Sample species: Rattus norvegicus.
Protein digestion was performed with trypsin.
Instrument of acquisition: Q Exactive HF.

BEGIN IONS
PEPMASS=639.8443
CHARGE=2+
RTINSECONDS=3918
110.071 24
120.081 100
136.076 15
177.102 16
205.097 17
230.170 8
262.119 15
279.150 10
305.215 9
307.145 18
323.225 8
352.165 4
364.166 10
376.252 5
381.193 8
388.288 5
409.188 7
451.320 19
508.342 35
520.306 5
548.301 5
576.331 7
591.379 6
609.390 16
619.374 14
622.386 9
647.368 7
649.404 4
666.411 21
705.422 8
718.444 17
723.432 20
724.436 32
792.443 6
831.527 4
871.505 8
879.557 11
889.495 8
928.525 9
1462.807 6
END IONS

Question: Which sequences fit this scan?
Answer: FGFGFGGTGK[TMTpro] - almost certain

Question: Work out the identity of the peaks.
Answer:
mz,ion
120.081,imm(F)
177.102,a2+
205.097,b2+
262.119,GFG internal
305.215,tag ion
352.165,b3+
381.193,a4+
409.188,b4+
451.320,y1+
508.342,y2+
591.379,y3-H2O+
609.390,y3+
666.411,y4+
705.422,y5-H2O+
723.432,y5+

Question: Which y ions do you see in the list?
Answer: y1, y2, y3, y4 and y5.